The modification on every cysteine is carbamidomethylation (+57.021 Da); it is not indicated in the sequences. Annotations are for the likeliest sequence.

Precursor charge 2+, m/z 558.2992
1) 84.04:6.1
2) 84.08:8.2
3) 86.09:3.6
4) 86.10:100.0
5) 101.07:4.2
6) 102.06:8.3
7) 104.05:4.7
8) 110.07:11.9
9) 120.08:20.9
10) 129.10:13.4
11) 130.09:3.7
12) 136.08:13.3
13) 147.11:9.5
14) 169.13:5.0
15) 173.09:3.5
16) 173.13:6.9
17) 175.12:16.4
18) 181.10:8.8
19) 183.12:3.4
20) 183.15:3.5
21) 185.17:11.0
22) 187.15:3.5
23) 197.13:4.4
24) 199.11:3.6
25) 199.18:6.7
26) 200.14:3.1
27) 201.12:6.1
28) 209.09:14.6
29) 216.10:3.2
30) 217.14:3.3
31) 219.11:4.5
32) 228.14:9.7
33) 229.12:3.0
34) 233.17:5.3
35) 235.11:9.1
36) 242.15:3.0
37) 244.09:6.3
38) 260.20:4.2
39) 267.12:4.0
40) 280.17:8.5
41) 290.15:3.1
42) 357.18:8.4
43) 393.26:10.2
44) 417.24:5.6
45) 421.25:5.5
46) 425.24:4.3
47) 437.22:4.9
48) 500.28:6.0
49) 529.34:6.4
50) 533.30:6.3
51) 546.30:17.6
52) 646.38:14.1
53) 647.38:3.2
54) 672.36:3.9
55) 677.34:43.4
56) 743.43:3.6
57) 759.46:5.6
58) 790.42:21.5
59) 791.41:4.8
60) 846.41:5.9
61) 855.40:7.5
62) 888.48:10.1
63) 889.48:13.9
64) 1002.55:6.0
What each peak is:
175.12  y1
417.24  y3
546.30  y4
677.34  y5
790.42  y6
889.48  y7
209.09  b2-H2O
421.25  b4-H2O
102.06  a1
199.11  a2
169.13  internal PV-CO
197.13  internal PV
84.04  immonium E-H2O
86.10  immonium L/I
104.05  immonium M
Top candidate: EPVIMELER
Certainty: very high
Next best: -
Modifications: none; Monoisotopic mass: 1114.5692 Da; Bonds covered: 6 of 8; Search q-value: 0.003; Order taken from the database: E1-P2, L7-E8

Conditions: The origin of the sample is Homo sapiens. Conditions of this sample: strain: HK-2; material: cells; treatment: sodium oxalate. The proteins had been digested by trypsin. Which instrument and fragmentation? Q Exactive and HCD.